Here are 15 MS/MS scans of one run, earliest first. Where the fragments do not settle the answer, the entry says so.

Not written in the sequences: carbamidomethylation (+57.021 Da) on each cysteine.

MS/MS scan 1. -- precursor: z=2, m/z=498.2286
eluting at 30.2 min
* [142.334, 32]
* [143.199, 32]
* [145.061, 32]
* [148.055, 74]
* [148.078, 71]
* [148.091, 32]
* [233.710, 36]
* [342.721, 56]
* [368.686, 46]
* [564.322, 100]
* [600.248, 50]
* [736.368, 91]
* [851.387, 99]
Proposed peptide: GSDGDGER(+10)GK(+8)
Conf.: 0.80
Alternative assignments: anything else, probability 0.20
Peak annotations: y_5 = 564.32 | y_8 = 851.39 | y_7 = 736.37 | y_7^2 = 368.69 | b_2 = 145.06

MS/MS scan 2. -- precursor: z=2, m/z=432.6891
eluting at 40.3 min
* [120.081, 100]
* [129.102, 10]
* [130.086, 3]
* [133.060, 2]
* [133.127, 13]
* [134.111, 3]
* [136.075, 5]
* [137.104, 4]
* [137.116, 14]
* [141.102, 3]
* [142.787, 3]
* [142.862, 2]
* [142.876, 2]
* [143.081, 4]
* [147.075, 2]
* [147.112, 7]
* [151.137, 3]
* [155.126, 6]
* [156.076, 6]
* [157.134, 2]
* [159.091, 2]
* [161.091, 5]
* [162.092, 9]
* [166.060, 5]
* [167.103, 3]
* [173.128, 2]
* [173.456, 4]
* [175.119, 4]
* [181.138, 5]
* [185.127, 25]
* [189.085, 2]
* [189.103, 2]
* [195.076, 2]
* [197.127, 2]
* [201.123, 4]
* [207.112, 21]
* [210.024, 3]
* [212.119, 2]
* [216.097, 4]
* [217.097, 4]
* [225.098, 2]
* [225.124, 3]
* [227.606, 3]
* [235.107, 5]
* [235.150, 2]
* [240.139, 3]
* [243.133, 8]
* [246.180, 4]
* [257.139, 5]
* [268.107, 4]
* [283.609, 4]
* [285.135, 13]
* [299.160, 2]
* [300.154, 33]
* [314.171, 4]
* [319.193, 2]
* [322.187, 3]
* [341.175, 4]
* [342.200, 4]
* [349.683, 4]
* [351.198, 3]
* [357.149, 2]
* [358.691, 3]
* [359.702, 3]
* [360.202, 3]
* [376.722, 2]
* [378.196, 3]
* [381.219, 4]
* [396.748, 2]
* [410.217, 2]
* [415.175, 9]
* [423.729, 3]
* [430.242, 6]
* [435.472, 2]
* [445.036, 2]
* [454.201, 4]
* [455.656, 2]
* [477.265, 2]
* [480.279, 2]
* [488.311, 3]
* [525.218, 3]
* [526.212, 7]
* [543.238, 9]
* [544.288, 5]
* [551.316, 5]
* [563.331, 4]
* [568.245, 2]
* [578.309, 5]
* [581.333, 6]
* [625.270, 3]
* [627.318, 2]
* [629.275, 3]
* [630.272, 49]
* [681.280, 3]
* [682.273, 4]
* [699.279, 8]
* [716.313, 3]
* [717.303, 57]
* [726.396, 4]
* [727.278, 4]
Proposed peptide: FSSQDDR(+10)
Conf.: 0.99
Matched intensity: 47%
Peak annotations: imm F = 120.08 | y_6 = 717.30 | y_5 = 630.27 | y_2 = 300.15 | y_1 = 185.13 | a_2 = 207.11 | y_4 = 543.24 | y_4-NH3 = 526.21 | b_2 = 235.11 | b_2-H2O = 217.10 | internal SQ = 216.10

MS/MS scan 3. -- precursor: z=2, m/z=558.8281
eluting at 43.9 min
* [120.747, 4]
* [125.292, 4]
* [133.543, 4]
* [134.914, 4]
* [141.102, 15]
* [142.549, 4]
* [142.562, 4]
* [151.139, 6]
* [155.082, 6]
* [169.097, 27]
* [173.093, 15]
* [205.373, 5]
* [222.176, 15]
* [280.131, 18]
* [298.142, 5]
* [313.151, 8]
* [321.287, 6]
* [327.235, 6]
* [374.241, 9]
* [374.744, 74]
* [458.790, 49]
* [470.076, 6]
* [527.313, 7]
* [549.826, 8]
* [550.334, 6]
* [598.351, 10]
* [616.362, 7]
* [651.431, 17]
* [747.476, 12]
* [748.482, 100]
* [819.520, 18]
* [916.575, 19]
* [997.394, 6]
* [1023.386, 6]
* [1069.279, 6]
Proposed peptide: EAPAPPK(+4)AEAK(+4)
Conf.: 0.99
Matched intensity: 80%
Peak annotations: y_7 = 748.48 | y_7^2 = 374.74 | y_9^2 = 458.79 | internal AP = 169.10 | y_9 = 916.58 | y_8 = 819.52 | b_3-H2O = 280.13 | y_6 = 651.43 | y_2 = 222.18 | internal AP-CO = 141.10 | a_2 = 173.09 | internal PPK(+4)AEA = 598.35 | parent-H2O^2 = 549.83 | internal PPK(+4)AE = 527.31 | internal PPK(+4) = 327.24 | y_1 = 151.14 | b_3 = 298.14

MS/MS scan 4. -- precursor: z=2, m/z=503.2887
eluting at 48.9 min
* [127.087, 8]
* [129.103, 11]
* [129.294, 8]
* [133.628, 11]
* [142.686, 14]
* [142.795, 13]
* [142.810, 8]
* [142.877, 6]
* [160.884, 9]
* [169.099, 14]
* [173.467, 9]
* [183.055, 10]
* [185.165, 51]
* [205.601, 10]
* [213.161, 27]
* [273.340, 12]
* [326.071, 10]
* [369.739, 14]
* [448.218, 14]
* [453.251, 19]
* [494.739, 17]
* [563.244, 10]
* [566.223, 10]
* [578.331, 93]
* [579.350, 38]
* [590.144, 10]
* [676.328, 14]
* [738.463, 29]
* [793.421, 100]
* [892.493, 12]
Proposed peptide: IVSQPQPAR(+10)
Conf.: 0.50
Alternative assignments: anything else, probability 0.50
Peak annotations: y_7 = 793.42 | y_5 = 578.33 | a_2 = 185.17 | b_2 = 213.16 | internal PA = 169.10 | y_8 = 892.49

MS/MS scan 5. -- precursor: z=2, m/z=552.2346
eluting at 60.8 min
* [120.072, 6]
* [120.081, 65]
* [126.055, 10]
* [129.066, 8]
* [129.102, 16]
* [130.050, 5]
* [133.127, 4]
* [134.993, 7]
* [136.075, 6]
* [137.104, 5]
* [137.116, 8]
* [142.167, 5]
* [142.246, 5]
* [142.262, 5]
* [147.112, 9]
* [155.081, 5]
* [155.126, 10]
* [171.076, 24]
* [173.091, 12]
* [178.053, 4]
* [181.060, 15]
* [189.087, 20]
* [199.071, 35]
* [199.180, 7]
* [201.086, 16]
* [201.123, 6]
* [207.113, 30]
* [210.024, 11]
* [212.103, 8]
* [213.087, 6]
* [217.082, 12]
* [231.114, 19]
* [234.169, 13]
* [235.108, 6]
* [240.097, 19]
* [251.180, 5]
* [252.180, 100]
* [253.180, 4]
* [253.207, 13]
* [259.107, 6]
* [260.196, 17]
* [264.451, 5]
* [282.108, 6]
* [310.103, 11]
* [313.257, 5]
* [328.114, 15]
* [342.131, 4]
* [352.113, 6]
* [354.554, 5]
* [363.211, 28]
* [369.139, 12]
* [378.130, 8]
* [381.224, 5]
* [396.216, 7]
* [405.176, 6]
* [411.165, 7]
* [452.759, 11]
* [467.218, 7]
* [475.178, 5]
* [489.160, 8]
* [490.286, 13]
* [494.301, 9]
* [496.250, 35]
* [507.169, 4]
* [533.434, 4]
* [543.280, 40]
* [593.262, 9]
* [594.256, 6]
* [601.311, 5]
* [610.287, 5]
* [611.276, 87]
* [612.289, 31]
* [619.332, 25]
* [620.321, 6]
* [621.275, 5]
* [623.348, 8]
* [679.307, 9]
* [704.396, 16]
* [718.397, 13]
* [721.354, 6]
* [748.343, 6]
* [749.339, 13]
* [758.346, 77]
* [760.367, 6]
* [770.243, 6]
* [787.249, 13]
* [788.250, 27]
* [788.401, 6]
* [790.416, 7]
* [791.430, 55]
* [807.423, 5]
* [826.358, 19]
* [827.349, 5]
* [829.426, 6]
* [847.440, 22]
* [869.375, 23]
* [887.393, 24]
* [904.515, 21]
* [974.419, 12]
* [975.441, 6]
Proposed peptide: ESEFDDEPK(+8)
Conf.: 0.99
Matched intensity: 41%
Peak annotations: y_2 = 252.18 | y_5 = 611.28 | y_6 = 758.35 | imm F = 120.08 | b_2-H2O = 199.07 | y_4 = 496.25 | y_3-H2O = 363.21 | y_7 = 887.39 | y_7-H2O = 869.38 | a_2 = 189.09 | b_3-H2O = 328.11 | y_2-H2O = 234.17 | b_2 = 217.08 | y_8 = 974.42 | y_1 = 155.13 | y_5-H2O = 593.26 | internal FDD = 378.13 | y_1-H2O = 137.12 | y_3 = 381.22 | b_4-H2O = 475.18 | internal DEP = 342.13 | internal EFDD = 507.17

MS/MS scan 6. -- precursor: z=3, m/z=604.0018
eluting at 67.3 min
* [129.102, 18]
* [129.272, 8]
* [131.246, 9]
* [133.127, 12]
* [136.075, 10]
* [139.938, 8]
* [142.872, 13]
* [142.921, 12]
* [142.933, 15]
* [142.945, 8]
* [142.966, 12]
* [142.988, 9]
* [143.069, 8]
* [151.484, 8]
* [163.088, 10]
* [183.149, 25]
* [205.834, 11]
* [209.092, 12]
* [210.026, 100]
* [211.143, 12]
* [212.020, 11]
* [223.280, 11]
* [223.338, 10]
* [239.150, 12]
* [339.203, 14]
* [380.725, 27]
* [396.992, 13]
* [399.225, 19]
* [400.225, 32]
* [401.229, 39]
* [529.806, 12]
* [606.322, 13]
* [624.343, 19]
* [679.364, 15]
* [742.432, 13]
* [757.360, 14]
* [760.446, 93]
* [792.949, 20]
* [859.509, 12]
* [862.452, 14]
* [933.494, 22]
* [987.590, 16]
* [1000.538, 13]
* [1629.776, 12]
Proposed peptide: QPPIQSTAGAVPVR(+10)NEK(+8)
Conf.: 0.80
Alternative assignments: anything else, probability 0.20
Peak annotations: y_6 = 760.45 | y_6^2 = 380.73 | y_15^2 = 792.95 | y_13-NH3^2 = 679.36 | b_9-H2O = 862.45 | internal PIQ = 339.20 | y_6-H2O = 742.43 | internal PVR(+10)NE = 606.32 | y_7 = 859.51 | y_10^2 = 529.81 | b_2-NH3 = 209.09

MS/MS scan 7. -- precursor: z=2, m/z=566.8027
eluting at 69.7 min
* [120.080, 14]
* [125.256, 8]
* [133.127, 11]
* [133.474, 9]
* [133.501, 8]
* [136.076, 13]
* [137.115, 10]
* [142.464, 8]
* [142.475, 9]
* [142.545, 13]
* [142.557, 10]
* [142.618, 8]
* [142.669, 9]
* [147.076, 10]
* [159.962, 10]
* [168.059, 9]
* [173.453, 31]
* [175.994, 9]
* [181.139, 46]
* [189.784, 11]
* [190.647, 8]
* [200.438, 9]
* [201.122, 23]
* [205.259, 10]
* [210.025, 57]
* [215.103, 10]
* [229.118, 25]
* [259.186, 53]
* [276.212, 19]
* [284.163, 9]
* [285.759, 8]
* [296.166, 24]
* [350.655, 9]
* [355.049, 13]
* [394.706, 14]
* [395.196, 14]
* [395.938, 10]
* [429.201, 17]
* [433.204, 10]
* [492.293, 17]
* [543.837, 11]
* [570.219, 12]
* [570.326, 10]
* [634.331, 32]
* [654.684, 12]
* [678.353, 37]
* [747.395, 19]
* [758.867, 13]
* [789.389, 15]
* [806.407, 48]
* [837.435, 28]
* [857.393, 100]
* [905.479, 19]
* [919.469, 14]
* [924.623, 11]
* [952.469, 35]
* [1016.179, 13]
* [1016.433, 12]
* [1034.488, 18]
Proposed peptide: no peptide assigned

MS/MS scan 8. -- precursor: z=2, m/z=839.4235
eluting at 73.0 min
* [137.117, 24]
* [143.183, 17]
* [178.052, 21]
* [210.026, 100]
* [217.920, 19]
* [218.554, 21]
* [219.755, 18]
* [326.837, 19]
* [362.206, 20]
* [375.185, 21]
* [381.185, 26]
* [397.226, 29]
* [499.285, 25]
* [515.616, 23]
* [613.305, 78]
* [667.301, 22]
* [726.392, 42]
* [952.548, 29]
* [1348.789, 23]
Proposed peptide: DK(+8)ECGQLLISENQK(+8)
Conf.: 0.80
Alternative assignments: anything else, probability 0.20
Peak annotations: y_5 = 613.31 | y_6 = 726.39 | y_3 = 397.23 | y_8 = 952.55 | b_3 = 381.19 | y_1-H2O = 137.12

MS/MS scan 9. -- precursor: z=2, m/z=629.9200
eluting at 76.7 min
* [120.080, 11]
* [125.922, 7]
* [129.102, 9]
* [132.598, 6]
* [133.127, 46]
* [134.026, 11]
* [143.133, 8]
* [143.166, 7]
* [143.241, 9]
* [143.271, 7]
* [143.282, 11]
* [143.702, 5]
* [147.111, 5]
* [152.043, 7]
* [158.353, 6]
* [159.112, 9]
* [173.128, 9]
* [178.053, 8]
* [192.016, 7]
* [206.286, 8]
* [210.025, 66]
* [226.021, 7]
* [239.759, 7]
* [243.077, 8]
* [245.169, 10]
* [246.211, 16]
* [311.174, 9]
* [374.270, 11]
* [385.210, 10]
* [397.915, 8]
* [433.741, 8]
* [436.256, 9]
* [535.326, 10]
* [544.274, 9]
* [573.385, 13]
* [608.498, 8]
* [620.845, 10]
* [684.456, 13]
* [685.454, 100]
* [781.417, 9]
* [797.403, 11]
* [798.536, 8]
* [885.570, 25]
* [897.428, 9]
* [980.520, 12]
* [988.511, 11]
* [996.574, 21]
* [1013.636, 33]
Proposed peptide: LK(+4)QSLPPGLAVK(+4)
Conf.: 0.85
Alternative assignments: anything else, probability 0.15
Matched intensity: 39%
Peak annotations: y_7 = 685.45 | y_1-H2O = 133.13 | y_10 = 1013.64 | y_9 = 885.57 | b_2 = 246.21 | b_3 = 374.27 | internal PPGLAV = 535.33 | internal PPGLA = 436.26 | y_8 = 798.54

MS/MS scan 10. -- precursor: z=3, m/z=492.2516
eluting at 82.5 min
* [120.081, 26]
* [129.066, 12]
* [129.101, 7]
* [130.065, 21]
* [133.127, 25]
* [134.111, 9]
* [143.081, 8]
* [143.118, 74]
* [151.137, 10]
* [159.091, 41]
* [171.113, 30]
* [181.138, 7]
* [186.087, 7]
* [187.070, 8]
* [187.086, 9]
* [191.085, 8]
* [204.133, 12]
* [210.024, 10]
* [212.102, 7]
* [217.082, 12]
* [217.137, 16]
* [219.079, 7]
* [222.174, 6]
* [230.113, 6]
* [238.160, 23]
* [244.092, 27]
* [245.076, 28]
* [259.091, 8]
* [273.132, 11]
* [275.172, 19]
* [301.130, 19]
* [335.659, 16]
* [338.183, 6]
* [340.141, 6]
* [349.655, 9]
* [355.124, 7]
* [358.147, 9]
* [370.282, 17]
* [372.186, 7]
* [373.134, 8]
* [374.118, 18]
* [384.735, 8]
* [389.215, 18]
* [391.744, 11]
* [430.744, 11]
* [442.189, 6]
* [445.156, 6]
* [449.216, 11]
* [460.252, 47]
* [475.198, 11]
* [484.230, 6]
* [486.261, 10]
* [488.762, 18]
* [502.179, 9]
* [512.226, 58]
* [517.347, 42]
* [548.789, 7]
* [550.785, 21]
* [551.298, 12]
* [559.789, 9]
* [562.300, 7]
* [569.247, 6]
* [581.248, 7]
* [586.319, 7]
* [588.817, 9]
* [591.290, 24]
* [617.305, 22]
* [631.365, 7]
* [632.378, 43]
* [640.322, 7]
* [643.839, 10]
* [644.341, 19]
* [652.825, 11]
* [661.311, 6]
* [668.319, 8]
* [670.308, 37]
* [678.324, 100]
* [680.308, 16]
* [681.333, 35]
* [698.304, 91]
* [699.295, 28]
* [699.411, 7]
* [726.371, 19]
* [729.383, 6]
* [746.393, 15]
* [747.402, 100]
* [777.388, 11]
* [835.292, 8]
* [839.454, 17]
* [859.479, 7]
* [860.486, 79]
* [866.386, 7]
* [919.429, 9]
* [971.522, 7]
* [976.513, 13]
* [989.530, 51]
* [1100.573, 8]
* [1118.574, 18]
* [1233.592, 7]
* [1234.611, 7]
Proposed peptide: IGADEEIDDFK(+4)GR(+6)
Conf.: 0.99
Matched intensity: 39%
Peak annotations: y_6 = 747.40 | y_7 = 860.49 | a_2 = 143.12 | y_8 = 989.53 | y_5 = 632.38 | y_4 = 517.35 | y_12^2 = 681.33 | b_2 = 171.11 | internal GAD = 244.09 | imm F = 120.08 | y_2 = 238.16 | y_10^2 = 617.31 | y_9-H2O^2 = 550.79 | internal DEE = 374.12 | y_9 = 1118.57 | y_3 = 370.28 | y_11^2 = 652.83 | y_7^2 = 430.74 | y_8-H2O^2 = 486.26 | y_9^2 = 559.79 | internal GADE = 373.13 | y_9-H2O = 1100.57 | y_8-H2O = 971.52 | y_10 = 1233.59 | y_1 = 181.14 | y_6-H2O = 729.38 | internal ADEE = 445.16

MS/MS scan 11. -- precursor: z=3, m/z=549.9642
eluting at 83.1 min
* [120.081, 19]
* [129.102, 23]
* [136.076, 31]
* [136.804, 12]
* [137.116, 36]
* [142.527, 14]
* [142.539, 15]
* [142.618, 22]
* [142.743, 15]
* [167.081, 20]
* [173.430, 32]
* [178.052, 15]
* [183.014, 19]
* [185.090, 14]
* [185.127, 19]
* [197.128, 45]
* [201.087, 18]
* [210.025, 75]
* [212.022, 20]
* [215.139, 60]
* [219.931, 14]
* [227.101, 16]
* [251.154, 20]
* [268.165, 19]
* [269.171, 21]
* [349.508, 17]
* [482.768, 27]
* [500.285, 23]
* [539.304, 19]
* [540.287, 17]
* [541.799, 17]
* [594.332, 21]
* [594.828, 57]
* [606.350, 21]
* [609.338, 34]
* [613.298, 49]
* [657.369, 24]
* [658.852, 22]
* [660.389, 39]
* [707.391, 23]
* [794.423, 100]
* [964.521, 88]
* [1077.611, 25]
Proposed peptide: ELAEQLGLSTGEK(+8)EK(+8)
Conf.: 0.80
Alternative assignments: anything else, probability 0.20
Peak annotations: y_7 = 794.42 | y_9 = 964.52 | a_2 = 215.14 | y_11-NH3^2 = 594.83 | y_1-H2O = 137.12 | y_9^2 = 482.77 | y_10 = 1077.61 | y_6 = 707.39 | y_12-H2O^2 = 658.85 | y_11-H2O^2 = 594.33 | y_10^2 = 539.30

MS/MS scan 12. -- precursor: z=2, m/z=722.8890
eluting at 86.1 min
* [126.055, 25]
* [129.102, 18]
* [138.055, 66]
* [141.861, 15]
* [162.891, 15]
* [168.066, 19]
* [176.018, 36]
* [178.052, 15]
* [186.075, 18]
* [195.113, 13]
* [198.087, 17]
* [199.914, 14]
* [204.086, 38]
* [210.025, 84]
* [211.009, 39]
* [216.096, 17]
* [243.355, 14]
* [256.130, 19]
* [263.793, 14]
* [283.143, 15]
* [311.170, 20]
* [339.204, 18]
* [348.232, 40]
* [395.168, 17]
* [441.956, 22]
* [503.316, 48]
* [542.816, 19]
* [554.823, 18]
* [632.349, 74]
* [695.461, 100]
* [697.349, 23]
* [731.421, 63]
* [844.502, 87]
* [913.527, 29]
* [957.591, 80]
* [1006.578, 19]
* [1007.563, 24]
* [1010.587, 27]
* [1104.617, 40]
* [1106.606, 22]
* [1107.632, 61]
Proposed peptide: AGNNMLLVGVHGPR(+10)
Conf.: 0.90
Matched intensity: 24%
Peak annotations: y_8 = 844.50 | y_9 = 957.59 | y_6 = 632.35 | y_7 = 731.42 | y_3 = 339.20

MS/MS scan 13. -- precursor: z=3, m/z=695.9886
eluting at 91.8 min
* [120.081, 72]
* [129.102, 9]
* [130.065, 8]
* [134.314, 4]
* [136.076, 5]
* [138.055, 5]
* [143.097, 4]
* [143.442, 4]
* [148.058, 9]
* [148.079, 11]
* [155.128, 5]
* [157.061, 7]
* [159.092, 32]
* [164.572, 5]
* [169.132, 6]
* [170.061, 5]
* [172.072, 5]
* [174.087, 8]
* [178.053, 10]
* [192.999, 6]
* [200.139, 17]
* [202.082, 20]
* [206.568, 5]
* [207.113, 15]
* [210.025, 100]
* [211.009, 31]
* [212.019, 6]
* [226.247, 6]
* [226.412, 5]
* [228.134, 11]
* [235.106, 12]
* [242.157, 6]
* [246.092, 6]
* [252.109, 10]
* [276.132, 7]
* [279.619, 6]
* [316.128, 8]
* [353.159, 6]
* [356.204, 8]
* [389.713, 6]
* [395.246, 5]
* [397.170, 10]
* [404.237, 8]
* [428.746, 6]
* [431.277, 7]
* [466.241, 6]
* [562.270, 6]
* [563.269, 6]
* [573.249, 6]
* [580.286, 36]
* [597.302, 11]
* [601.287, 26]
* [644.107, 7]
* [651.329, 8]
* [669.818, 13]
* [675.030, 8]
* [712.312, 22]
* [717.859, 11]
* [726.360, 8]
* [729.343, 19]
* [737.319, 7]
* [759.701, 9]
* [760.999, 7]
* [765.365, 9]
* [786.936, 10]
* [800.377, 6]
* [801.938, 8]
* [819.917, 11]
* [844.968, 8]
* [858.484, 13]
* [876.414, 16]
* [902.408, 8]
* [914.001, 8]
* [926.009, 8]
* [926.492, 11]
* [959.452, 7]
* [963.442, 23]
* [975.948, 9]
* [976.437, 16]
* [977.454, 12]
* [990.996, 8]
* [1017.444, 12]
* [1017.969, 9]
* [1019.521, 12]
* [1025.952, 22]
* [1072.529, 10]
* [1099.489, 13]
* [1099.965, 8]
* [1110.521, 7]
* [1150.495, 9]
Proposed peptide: NLTHNPPSDFSFQNMNSK(+8)
Conf.: 0.99
Matched intensity: 31%
Peak annotations: imm F = 120.08 | b_5 = 580.29 | y_5 = 601.29 | y_8 = 963.44 | y_6-NH3 = 712.31 | y_6 = 729.34 | a_2 = 200.14 | b_9 = 976.44 | y_7 = 876.41 | y_17-H2O^2 = 977.45 | b_2 = 228.13 | internal PPSD = 397.17 | y_3 = 356.20 | y_9 = 1110.52 | b_10^2 = 562.27 | b_14^2 = 800.38 | internal THN = 353.16 | y_2 = 242.16 | b_4 = 466.24 | y_1 = 155.13

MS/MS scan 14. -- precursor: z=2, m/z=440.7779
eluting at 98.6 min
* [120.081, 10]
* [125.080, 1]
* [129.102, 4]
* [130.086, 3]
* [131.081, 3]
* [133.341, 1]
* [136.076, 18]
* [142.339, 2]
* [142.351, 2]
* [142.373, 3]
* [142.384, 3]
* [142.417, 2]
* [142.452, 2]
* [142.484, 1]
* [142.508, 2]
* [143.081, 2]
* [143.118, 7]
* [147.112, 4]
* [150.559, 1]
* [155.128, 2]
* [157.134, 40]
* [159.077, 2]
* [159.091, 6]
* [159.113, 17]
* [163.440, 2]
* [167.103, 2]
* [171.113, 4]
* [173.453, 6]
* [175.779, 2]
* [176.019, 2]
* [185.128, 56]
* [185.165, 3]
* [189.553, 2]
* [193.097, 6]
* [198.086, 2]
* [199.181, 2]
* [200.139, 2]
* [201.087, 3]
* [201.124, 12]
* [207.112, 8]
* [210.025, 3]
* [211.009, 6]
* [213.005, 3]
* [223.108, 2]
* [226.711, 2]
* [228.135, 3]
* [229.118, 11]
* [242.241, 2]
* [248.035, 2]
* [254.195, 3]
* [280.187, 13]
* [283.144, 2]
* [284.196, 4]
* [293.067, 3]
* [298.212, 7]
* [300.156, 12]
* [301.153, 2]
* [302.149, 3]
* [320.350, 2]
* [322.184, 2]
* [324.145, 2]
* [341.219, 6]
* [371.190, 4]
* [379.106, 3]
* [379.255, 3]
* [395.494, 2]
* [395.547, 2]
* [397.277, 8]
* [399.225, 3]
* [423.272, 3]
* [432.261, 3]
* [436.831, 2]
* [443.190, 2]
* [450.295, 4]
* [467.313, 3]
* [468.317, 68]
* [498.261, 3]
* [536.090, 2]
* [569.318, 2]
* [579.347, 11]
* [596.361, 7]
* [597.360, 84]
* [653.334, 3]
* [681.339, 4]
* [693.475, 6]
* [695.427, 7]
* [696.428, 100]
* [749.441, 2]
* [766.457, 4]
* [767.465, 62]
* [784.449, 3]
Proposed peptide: LAVEALVR(+10)
Conf.: 0.99
Matched intensity: 64%
Peak annotations: b_7 = 696.43 | b_6 = 597.36 | y_4 = 468.32 | y_7 = 767.47 | b_2 = 185.13 | a_2 = 157.13 | internal AVE = 300.16 | internal VE-CO = 201.12 | internal VE = 229.12 | b_6-H2O = 579.35 | y_3 = 397.28 | internal AV-CO = 143.12 | internal AV = 171.11 | b_3 = 284.20 | internal AVEA = 371.19 | internal EA = 201.09 | parent-NH3^2 = 432.26

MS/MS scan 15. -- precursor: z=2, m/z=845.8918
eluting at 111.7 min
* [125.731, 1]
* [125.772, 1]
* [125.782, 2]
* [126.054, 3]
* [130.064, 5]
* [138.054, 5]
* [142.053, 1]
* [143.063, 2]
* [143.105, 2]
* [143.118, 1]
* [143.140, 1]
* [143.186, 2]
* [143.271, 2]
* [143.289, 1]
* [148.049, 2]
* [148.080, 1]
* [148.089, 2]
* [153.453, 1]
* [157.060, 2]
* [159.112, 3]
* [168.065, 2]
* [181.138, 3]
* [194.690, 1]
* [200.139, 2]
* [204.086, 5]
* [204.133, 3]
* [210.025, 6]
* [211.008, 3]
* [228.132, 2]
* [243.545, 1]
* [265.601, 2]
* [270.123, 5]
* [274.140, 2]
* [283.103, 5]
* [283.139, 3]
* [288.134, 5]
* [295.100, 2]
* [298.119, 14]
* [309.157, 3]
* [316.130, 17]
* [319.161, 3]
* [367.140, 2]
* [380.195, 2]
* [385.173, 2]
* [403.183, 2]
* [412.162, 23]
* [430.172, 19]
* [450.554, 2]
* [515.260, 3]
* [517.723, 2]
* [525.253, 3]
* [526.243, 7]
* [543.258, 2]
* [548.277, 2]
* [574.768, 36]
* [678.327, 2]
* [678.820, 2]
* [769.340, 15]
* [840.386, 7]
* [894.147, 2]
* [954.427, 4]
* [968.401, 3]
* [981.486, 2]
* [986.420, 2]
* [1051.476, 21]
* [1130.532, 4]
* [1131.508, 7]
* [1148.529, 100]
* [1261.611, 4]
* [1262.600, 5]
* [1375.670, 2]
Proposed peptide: EWNLPPNAPACMER(+6)
Conf.: 0.99
Matched intensity: 74%
Peak annotations: y_10 = 1148.53 | y_10^2 = 574.77 | b_3-H2O = 412.16 | y_9 = 1051.48 | b_3 = 430.17 | b_2 = 316.13 | y_6 = 769.34 | b_2-H2O = 298.12 | y_9^2 = 526.24 | y_7 = 840.39 | y_10-NH3 = 1131.51 | a_2 = 288.13 | y_8 = 954.43 | y_11 = 1261.61 | y_10-H2O = 1130.53 | y_1 = 181.14 | b_4-H2O = 525.25 | internal PPN = 309.16 | internal PNA = 283.14 | a_4 = 515.26 | b_4 = 543.26 | internal PPNA = 380.20 | internal NL-CO = 200.14 | internal NL = 228.13 | y_9-NH3^2 = 517.72 | y_12 = 1375.67

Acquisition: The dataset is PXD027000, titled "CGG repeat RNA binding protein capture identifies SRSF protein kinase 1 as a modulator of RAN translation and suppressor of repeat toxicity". The sample material stems from Homo sapiens. Sample details: strain: HEK293T; material: cells; extract: FLAG pull-down of PP7-tagged RNA. Peptides were produced with trypsin as the protease. Mass spectrometer Orbitrap Fusion, fragmentation HCD.